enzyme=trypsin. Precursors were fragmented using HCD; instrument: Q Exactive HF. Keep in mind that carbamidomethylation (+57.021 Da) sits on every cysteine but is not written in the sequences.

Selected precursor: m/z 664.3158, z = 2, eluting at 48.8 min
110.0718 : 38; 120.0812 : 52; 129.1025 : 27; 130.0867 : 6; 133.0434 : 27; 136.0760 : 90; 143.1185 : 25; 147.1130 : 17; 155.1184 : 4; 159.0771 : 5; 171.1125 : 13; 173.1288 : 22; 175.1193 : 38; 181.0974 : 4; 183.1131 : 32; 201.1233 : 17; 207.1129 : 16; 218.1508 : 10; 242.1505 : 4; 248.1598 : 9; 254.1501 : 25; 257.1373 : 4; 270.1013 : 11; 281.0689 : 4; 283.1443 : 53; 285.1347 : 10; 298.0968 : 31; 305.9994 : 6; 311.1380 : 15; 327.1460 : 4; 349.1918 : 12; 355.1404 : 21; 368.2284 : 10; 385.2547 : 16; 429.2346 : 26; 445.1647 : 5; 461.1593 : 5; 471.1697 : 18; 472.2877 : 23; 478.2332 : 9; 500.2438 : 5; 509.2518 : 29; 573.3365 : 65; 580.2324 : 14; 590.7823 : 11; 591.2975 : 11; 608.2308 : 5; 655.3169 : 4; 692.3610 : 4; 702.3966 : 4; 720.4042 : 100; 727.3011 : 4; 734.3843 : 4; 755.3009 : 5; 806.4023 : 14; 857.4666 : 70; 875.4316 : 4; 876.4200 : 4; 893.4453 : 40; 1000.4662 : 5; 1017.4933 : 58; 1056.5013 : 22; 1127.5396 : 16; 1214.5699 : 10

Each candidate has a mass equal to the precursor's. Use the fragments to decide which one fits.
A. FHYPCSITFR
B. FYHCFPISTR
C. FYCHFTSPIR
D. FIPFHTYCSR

The peptide is FYCHFTSPIR (C).

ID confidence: 99%
What each peak is:
H immonium	110.0718
F immonium	120.0812
C(cam) immonium	133.0434
Y immonium	136.0760
y1	175.1193
internal HF-28	257.1373
internal CH-28	270.1013
a2	283.1443
internal HF	285.1347
internal CH	298.0968
b2	311.1380
y3-17	368.2284
y3	385.2547
y7^2	429.2346
internal CHF	445.1647
internal YCH	461.1593
b3	471.1697
y4	472.2877
y8-18^2	500.2438
y8^2	509.2518
y5	573.3365
a4	580.2324
y9^2	590.7823
b4	608.2308
p-18^2	655.3169
y6-18	702.3966
y6	720.4042
a5	727.3011
b5	755.3009
y7	857.4666
y8-17	1000.4662
y8	1017.4933